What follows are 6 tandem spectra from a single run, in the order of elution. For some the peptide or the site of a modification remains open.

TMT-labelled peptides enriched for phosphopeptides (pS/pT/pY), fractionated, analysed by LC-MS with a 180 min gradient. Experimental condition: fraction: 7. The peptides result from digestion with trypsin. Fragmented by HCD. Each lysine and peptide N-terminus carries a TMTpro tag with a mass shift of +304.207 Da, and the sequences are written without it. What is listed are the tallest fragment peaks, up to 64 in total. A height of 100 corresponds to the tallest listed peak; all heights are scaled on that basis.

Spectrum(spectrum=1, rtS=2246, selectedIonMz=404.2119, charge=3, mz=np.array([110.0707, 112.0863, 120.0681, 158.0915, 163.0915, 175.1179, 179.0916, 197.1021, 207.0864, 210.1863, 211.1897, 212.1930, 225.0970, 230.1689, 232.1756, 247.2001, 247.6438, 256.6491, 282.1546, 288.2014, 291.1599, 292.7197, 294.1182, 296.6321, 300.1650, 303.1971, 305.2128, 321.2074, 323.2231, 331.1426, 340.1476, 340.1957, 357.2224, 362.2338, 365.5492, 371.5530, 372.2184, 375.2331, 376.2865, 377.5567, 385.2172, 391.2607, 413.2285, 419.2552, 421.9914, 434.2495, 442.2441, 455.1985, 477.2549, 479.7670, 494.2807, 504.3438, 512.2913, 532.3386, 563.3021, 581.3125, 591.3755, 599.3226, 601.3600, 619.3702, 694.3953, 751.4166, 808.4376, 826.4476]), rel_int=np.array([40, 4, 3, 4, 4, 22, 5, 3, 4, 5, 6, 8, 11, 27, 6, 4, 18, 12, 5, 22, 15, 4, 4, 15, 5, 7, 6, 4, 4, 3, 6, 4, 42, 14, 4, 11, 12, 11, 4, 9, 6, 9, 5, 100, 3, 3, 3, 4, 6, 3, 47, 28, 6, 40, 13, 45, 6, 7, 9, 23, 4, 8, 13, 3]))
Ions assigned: 175.1179 is y1 +R, 288.2014 is y2 +L, 455.1985 is y3 +S[Phospho], 296.6321 is y4(2+) +H, 340.1476 is y5(2+) +S, 362.2338 is b1 +G, 419.2552 is b2 +G, 532.3386 is b3 +L, 619.3702 is b4 +S, 158.0915 is y1-17, 357.2224 is y3-98, 494.2807 is y4-98, 247.6438 is y4-98(2+), 581.3125 is y5-98, 291.1599 is y5-98(2+), 331.1426 is y5-18(2+), 694.3953 is y6-98, 751.4166 is y7-98, 601.3600 is b4-18, 413.2285 is b6-98(2+), 391.2607 is a2, 504.3438 is a3, 591.3755 is a4, 371.5530 is precursor-98(3+), 197.1021 is SH-28 internal, 207.0864 is SH-18 internal, 225.0970 is SH internal, 110.0707 is H immonium, 112.0863 is R-17 immonium, 305.2128 is cleaved tag
Putative peptide: GGLSHS[Phospho]LR (0.99)
Formula: C42[13C]7H85N14[15N]2O17P; Intensity explained: 72%; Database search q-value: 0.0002; Residues the ladder does not order: none

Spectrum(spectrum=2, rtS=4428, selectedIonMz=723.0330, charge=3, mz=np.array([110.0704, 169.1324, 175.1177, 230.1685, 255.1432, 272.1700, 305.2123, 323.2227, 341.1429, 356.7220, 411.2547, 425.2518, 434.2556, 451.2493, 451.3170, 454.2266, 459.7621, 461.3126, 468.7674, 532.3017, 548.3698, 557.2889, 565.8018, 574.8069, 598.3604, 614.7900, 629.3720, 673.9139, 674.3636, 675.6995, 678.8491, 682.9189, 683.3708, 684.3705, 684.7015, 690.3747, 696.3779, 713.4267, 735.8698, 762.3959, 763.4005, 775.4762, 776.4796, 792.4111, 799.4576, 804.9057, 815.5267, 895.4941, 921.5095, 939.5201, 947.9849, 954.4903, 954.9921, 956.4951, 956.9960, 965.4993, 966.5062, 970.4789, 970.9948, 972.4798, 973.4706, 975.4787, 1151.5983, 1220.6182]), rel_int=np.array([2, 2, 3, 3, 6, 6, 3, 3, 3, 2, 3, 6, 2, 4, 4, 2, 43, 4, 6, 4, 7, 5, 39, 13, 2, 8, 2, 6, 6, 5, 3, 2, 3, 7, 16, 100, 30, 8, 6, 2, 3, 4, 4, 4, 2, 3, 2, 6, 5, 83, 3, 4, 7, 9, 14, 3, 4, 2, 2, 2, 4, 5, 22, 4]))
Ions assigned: 175.1177 is y1 +R, 272.1700 is y2 +P, 713.4267 is y6, 939.5201 is y8 +PE, 1151.5983 is y10 +PD, 461.3126 is b1 +R, 356.7220 is b4(2+) +PGP, 425.2518 is b5(2+) +H, 614.7900 is b8(2+) +S[Phospho]PD, 255.1432 is y2-17, 921.5095 is y8-18, 1220.6182 is y11-98, 804.9057 is y15-98(2+), 598.3604 is b3-17, 459.7621 is b6-98(2+), 565.8018 is b8-98(2+), 678.8491 is b10-98(2+), 735.8698 is b11-98(2+), 792.4111 is b12-98(2+), 690.3747 is precursor-98(3+), 341.1429 is PEN internal, 454.2266 is PENL internal, 110.0704 is H immonium, 305.2123 is cleaved tag
Putative peptide: RPGPHS[Phospho]PDPENLLTPR (0.99)
Formula: C85[13C]7H149N26[15N]2O30P; Intensity explained: 63%; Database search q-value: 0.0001; Residues the ladder does not order: P2-P4, P7-D8, P9-E10, N11-T14

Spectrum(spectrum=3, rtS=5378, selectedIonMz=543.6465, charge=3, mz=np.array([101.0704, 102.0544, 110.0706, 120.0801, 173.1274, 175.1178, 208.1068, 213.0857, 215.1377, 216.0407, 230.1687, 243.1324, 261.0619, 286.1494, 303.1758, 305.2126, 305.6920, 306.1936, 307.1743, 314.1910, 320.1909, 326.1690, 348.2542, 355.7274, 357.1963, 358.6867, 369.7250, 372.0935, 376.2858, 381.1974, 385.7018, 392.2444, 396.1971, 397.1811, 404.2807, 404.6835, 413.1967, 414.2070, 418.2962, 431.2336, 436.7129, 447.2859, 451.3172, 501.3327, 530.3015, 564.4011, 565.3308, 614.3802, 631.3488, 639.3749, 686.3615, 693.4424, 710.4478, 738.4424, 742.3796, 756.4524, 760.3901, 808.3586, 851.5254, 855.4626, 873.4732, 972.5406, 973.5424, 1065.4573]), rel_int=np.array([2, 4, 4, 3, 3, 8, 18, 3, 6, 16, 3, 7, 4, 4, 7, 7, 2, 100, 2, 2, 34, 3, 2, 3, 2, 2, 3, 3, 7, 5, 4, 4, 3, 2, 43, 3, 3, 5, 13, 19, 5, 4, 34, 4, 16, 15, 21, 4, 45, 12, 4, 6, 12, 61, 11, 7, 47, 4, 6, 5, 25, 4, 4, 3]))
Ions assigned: 175.1178 is y1 +R, 303.1758 is y2 +Q, 431.2336 is y3 +Q, 530.3015 is y4 +V, 631.3488 is y5 +T, 760.3901 is y6 +E, 873.4732 is y7 +L, 972.5406 is y8 +V, 404.2807 is b1 +V, 756.4524 is b5, 286.1494 is y2-17, 414.2070 is y3-17, 307.1743 is y5-18(2+), 742.3796 is y6-18, 855.4626 is y7-18, 639.3749 is b4-18, 738.4424 is b5-18, 851.5254 is b6-18, 376.2858 is a1, 215.1377 is LE-28 internal, 243.1324 is LE internal, 101.0704 is Q immonium, 102.0544 is E immonium, 305.2126 is cleaved tag, 973.5424 is y8 iso1
Putative peptide: VS[Dehydrated]SPVLETVQQR (0.45) / VSS[Dehydrated]PVLETVQQR (0.45)
Localization is not certain.

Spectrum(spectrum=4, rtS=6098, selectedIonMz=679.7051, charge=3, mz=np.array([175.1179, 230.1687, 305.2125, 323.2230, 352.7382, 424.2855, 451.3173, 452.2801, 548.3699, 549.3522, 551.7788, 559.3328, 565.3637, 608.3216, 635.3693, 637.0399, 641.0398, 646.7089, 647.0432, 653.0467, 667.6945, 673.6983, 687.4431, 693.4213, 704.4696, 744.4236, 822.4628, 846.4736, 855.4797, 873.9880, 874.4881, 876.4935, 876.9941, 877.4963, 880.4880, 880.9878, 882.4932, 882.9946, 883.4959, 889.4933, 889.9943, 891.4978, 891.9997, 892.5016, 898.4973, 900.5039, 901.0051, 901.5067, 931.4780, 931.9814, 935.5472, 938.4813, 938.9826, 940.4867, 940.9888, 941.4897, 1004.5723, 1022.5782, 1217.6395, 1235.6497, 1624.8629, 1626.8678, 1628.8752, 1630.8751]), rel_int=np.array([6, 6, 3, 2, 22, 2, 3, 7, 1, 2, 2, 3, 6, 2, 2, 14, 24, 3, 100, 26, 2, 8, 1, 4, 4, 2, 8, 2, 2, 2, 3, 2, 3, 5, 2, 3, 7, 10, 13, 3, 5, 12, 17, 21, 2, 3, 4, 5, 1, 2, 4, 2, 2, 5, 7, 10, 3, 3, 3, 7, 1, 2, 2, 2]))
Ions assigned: 175.1179 is y1 +R, 704.4696 is y3 +PK, 352.7382 is y3(2+), 551.7788 is y7(2+), 608.3216 is y8(2+) +L, 452.2801 is b1 +F, 565.3637 is b2 +I, 693.4213 is b3 +Q, 822.4628 is b4 +E, 935.5472 is b5 +L, 1022.5782 is b6 +S, 687.4431 is y3-17, 940.4867 is y5-18, 559.3328 is y8-98(2+), 744.4236 is y11-98(2+), 1004.5723 is b6-18, 1235.6497 is b9-98, 424.2855 is a1, 647.0432 is precursor-98(3+), 673.6983 is precursor-18(3+), 305.2125 is cleaved tag
Putative peptide: FIQELSGSS[Phospho]PKR (0.75) / FIQELSGS[Phospho]SPKR (0.20)
Localization is not certain.

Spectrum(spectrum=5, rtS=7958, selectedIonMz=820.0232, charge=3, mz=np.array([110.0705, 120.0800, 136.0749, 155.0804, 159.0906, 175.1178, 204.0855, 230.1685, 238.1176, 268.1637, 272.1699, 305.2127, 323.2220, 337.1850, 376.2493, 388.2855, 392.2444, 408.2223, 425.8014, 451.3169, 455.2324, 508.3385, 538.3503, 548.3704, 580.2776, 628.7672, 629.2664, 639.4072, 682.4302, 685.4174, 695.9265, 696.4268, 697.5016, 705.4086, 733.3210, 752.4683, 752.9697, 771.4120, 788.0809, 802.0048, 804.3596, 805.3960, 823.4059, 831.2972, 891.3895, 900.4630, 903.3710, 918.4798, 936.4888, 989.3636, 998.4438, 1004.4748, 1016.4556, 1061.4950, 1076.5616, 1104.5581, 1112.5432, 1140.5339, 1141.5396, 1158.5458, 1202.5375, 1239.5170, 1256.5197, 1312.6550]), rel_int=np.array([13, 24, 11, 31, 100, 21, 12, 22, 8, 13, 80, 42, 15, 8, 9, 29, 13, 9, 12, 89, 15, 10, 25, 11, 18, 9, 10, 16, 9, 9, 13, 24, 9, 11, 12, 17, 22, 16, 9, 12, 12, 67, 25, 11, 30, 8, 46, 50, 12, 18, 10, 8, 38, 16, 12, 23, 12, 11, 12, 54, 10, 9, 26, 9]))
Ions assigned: 175.1178 is y1 +R, 272.1699 is y2 +P, 831.2972 is y6, 989.3636 is y8 +SA, 1256.5197 is y11 +PGL, 628.7672 is y11(2+), 392.2444 is b1 +S, 903.3710 is b6, 1016.4556 is b7 +I, 1202.5375 is b8 +W, 455.2324 is y4-98, 733.3210 is y6-98, 804.3596 is y7-98, 891.3895 is y8-98, 1004.4748 is y9-98, 1061.4950 is y10-98, 1158.5458 is y11-98, 805.3960 is b6-98, 918.4798 is b7-98, 998.4438 is b7-18, 1104.5581 is b8-98, 155.0804 is PG internal, 268.1637 is PGL internal, 136.0749 is Y immonium, 159.0906 is W immonium, 305.2127 is cleaved tag, 629.2664 is y11(2+) iso1
Putative peptide: SATS[Phospho]GDIWPGLSAYDNS[Phospho]PR (0.50) / SAT[Phospho]SGDIWPGLSAYDNS[Phospho]PR (0.40)
Localization is not certain.

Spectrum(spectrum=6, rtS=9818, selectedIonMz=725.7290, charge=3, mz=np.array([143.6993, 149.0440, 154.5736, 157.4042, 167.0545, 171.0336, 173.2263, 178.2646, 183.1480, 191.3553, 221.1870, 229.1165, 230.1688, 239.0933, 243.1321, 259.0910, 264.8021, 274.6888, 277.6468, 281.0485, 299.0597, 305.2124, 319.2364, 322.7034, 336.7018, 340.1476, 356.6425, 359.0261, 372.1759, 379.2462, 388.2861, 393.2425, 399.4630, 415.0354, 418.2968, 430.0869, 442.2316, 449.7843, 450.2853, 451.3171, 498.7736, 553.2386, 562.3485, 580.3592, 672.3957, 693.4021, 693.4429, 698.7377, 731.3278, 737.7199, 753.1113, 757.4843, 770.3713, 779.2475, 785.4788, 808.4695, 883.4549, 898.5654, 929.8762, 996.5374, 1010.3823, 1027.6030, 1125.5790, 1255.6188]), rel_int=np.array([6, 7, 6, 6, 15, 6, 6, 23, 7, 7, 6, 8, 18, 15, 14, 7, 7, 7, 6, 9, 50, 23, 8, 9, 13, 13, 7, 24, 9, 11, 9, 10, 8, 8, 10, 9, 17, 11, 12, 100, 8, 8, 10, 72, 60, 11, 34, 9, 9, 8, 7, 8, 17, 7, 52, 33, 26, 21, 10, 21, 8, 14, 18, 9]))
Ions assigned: 451.3171 is y1 +K, 580.3592 is y2 +E, 693.4429 is y3 +L, 808.4695 is y4 +D, 770.3713 is b4, 883.4549 is b5 +L, 996.5374 is b6 +L, 1125.5790 is b7 +E, 562.3485 is y2-18, 672.3957 is b4-98, 785.4788 is b5-98, 898.5654 is b6-98, 1027.6030 is b7-98, 229.1165 is LD internal, 243.1321 is LE internal, 259.0910 is EE internal, 372.1759 is LEE internal, 305.2124 is cleaved tag
Putative peptide: NAS[Phospho]ILLEELDLEK (0.95)
Formula: C81[13C]14H162N17[15N]4O33P; Intensity explained: 52%; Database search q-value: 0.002; Residues the ladder does not order: N1-I4, E8-L9